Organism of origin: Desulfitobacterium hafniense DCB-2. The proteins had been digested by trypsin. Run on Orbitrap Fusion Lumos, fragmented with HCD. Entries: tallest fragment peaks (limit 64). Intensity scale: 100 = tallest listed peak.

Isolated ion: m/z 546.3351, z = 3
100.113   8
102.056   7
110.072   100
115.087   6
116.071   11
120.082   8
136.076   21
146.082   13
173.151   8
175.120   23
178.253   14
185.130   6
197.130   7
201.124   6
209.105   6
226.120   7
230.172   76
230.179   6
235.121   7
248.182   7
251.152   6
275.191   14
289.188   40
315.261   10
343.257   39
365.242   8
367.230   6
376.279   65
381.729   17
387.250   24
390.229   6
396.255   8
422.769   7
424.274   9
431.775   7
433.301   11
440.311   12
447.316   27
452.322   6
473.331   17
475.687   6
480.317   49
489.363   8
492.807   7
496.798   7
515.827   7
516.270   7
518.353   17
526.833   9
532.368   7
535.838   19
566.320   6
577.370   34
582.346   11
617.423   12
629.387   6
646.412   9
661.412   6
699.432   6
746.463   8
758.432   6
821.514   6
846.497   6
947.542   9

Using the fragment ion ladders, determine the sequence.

The precursor's neutral mass is 1635.983 Da, given m/z 546.3351 and charge 3+.

The y-ion series, read from the C-terminus, with a start of 19.018 (water plus a proton):
y1 376.279: +357.261 = K(+229.16)
y2 447.316: +71.037 = A
y3 518.353: +71.037 = A
y4 646.412: +128.059 = Q
y6 846.497: +200.085 = a gap (could be A + E, in either order)
y7 947.542: +101.045 = T
From the end of the y ladder to the whole peptide (MH+): 689.45 = a gap (residues unknown)

b ions in order from the N-terminus, measured from a proton (1.007):
b1 343.257: +342.250 = L/I with the terminal +229.16
b2 440.311: +97.054 = P
b3 577.370: +137.059 = H

Joining the ladders at b 577.370 and y 947.542: 113.09 = L/I

Together the steps give [TMT6plex]-LPHLT[200.085 Da]QAAK[TMT6plex], with each open stretch written as its mass. L is written for L/I.

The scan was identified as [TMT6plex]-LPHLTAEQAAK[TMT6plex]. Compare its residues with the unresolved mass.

200.085 = AE (calculated 200.080)
Whole peptide: calculated 1635.971 Da, measured 1635.983.

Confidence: confident, 99%
Explained peaks: [(376.28, "y1"), (447.32, "y2"), (518.35, "y3"), (646.41, "y4"), (846.50, "y6"), (947.54, "y7"), (343.26, "b1"), (440.31, "b2"), (577.37, "b3"), (289.19, "b3++"), (396.26, "b5++"), (431.78, "b6++"), (629.39, "y4-NH3"), (758.43, "y5-NH3"), (387.25, "b5-H2O++"), (422.77, "b6-H2O++"), (315.26, "a1"), (235.12, "internal PH"), (251.15, "internal HL"), (102.06, "E immonium"), (110.07, "H immonium"), (230.17, "tag ion")]